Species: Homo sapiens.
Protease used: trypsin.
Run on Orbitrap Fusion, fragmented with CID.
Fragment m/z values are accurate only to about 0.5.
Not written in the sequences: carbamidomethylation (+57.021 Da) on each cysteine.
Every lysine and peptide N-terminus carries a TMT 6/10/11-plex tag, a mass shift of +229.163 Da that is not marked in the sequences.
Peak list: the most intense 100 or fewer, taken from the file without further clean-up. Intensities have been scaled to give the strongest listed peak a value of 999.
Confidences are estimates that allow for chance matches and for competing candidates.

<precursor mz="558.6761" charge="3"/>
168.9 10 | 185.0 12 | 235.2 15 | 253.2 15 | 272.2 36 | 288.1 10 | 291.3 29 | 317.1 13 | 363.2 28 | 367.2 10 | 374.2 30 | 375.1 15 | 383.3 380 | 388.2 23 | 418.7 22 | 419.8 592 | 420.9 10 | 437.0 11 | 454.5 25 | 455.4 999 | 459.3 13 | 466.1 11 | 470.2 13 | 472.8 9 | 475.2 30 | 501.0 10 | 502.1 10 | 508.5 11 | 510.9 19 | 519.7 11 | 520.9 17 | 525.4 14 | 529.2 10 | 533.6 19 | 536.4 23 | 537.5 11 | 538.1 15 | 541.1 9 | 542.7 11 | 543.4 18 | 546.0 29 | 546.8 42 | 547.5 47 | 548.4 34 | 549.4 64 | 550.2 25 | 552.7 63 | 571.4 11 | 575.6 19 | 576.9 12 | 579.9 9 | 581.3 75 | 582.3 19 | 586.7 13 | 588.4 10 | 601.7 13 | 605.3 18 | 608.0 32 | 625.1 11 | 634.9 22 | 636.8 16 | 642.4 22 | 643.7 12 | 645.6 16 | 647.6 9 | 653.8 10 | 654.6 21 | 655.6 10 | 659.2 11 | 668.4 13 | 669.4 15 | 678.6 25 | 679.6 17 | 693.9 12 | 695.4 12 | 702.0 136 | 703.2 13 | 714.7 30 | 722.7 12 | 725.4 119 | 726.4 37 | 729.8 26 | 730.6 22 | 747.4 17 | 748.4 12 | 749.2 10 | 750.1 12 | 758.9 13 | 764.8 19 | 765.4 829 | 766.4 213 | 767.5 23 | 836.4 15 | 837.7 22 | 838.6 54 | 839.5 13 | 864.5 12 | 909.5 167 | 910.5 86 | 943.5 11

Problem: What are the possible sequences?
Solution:
* VEPVALAPSPVIPR [99%]

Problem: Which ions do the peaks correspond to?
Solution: 272.2 = y2 +PR, 581.3 = y5 +PVI, 291.3 = y5++, 765.4 = y7 +PS, 383.3 = y7++, 418.7 = y8++ +A, 475.2 = y9++ +L, 725.4 = b5, 838.6 = b6 +L, 419.8 = b6++, 909.5 = b7 +A, 455.4 = b7++, 547.5 = b9++ +PS, 702.0 = b12++ +PVI, 582.3 = y5 isotope, 726.4 = b5 isotope, 766.4 = y7 isotope, 839.5 = b6 isotope, 910.5 = b7 isotope

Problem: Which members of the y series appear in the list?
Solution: y2, y5, y7, y8 and y9.

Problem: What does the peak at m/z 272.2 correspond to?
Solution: m/z 272.2 is labelled y2, which refers to the last 2 residues (PR), charge 1+.